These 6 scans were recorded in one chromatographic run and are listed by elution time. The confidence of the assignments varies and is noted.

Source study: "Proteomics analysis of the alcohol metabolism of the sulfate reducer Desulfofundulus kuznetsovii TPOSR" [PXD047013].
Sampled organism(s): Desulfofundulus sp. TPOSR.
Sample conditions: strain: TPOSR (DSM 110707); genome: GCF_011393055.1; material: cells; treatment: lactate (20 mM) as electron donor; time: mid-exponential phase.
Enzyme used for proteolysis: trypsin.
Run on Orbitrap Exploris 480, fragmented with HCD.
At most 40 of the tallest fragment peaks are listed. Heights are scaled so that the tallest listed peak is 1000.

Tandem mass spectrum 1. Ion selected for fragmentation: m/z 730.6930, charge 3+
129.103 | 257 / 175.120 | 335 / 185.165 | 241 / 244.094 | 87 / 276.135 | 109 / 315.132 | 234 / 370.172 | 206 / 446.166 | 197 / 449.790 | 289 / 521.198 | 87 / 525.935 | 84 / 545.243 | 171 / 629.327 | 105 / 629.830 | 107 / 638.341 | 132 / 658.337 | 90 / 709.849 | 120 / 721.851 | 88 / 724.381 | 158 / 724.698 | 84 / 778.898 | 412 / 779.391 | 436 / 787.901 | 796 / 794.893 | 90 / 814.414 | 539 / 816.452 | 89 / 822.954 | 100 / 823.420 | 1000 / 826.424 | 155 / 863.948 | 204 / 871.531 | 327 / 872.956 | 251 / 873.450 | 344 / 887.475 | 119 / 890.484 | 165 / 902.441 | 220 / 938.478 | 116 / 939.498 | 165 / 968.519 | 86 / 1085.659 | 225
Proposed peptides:
1. AGADMVAPSDMMDGRVAAIRR, probability 90%
Assigned peaks: 175.120 is y_1, 244.094 is internal-GAD, 315.132 is b_4, 449.790 is y_8^2+, 545.243 is b_6, 629.830 is y_11-17^2+, 638.341 is y_11^2+, 778.898 is y_14-18^2+, 779.391 is y_14-17^2+, 787.901 is y_14^2+, 814.414 is y_15-18^2+, 823.420 is y_15^2+, 863.948 is y_16-18^2+, 872.956 is y_16^2+, 873.450 is y_16^2+ M+1, 938.478 is y_17^2+

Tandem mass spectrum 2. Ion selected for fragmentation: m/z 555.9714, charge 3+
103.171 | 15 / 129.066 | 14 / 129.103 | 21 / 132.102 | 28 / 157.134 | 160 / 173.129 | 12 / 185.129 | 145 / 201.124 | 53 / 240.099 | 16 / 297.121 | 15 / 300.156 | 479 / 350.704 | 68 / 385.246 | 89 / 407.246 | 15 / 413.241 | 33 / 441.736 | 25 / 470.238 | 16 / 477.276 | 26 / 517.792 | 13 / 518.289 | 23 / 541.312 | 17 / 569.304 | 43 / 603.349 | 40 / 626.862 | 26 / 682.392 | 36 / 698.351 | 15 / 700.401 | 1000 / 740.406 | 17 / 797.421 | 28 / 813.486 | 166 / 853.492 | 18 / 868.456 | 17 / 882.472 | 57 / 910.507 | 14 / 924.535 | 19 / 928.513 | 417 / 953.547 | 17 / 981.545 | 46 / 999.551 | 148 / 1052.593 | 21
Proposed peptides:
1. EQGVTVQALTHEVVR, probability 90%
Assigned peaks: 240.099 is b_2-18, 297.121 is b_3-18, 517.792 is y_9-18^2+, 518.289 is y_9-17^2+, 626.862 is y_11^2+, 740.406 is y_6, 853.492 is y_7, 924.535 is y_8, 1052.593 is y_9

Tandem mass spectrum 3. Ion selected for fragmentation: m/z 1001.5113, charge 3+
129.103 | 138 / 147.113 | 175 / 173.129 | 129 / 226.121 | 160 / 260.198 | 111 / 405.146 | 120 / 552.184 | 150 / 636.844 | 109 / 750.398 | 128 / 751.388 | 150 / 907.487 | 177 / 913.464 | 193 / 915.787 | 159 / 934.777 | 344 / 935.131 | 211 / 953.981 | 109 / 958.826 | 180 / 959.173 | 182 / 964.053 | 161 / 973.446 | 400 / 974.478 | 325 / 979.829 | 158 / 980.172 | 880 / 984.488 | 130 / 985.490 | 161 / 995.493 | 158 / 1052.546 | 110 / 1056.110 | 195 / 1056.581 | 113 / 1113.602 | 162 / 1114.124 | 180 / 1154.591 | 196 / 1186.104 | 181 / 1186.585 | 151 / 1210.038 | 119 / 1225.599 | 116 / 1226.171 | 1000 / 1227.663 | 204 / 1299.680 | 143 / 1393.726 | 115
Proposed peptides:
1. M[+15.9949]AGEM[+15.9949]PQDAIIVVNLSGRGDKDVQTVAR, probability 60%
Assigned peaks: 405.146 is b_4, 552.184 is b_5, 907.487 is y_17^2+, 964.053 is y_18^2+, 980.172 is precursor-64^3+, 995.493 is precursor-18^3+, 1056.110 is y_20^2+, 1113.602 is y_21^2+, 1226.171 is y_23^2+, 1227.663 is y_11-17, 1299.680 is y_24^2+

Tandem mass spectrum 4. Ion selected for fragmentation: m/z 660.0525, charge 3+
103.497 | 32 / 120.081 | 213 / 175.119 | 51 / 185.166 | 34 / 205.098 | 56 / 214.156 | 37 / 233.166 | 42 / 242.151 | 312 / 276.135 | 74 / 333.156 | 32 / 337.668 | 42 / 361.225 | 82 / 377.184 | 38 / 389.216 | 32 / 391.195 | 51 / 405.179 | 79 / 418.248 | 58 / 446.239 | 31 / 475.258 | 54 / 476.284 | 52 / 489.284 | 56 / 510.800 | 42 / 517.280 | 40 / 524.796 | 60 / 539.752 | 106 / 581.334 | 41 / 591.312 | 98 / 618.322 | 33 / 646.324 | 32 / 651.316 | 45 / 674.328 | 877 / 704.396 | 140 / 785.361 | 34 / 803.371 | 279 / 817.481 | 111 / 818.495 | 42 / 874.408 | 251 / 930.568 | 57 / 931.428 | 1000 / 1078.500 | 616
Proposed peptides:
1. LVEHKQDVVILLDSITR, probability 90%
Assigned peaks: 175.119 is y_1, 185.166 is a_2, 475.258 is b_8^2+, 476.284 is y_4, 524.796 is b_9^2+, 581.334 is b_10^2+, 591.312 is y_5, 704.396 is y_6, 817.481 is y_7, 930.568 is y_8
Probable co-eluting peptide: AGIFGAEPWSER, charge 2, m/z 660.33; its peaks: 242.151 is b_3, 391.195 is y_3, 446.239 is b_5, 517.280 is b_6, 646.324 is b_7, 674.328 is y_5, 803.371 is y_6, 874.408 is y_7, 931.428 is y_8, 1078.500 is y_9

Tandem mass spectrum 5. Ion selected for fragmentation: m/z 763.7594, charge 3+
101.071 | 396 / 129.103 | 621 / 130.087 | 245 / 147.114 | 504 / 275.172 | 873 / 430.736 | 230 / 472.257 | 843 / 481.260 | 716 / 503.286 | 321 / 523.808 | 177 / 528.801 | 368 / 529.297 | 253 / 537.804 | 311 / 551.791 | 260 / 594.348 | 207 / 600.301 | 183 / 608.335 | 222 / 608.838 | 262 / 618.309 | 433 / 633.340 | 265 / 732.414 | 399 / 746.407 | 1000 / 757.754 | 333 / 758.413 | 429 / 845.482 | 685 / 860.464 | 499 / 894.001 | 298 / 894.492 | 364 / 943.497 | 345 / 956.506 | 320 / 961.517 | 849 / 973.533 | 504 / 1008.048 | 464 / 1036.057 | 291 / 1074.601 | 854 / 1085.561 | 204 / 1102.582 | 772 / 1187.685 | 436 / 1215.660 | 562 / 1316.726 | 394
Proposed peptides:
1. LARYEVQTLLEQVKDLDGAK, probability 99%
Assigned peaks: 101.071 is imm Q, 129.103 is y_1-18, 130.087 is y_1-17, 147.114 is y_1, 275.172 is y_3, 430.736 is b_7^2+, 472.257 is b_8-18^2+, 481.260 is b_8^2+, 503.286 is y_5, 528.801 is b_9-18^2+, 529.297 is b_9-17^2+, 537.804 is b_9^2+, 551.791 is y_10^2+, 594.348 is b_10^2+, 600.301 is y_6-18, 608.335 is y_11^2+, 608.838 is y_11^2+ M+1, 618.309 is y_6, 633.340 is b_5, 732.414 is b_6, 746.407 is y_7, 757.754 is precursor-18^3+, 845.482 is y_8, 860.464 is b_7, 894.001 is b_15^2+, 943.497 is b_8-18, 956.506 is y_9-17, 961.517 is b_8, 973.533 is y_9, 1008.048 is b_17^2+, 1074.601 is b_9, 1085.561 is y_10-17, 1102.582 is y_10, 1187.685 is b_10, 1215.660 is y_11, 1316.726 is b_11

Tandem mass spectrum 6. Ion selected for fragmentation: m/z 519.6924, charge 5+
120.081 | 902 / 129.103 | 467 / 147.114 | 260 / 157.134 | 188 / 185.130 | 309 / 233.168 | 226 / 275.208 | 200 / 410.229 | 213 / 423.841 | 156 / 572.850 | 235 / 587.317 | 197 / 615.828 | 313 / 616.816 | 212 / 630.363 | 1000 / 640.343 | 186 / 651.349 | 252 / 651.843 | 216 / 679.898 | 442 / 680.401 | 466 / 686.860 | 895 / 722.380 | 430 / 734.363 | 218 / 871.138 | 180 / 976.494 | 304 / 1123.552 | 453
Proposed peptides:
1. FTTRNNIEFIVDSLEKVEALKK, probability 90%
Assigned peaks: 120.081 is imm F, 129.103 is y_1-18, 147.114 is y_1, 157.134 is internal-AL-28, 185.130 is internal-AL, 275.208 is y_2, 572.850 is y_10^2+, 630.363 is y_11^2+, 679.898 is y_12^2+, 680.401 is y_12^2+ M+1, 734.363 is b_6, 976.494 is b_8, 1123.552 is b_9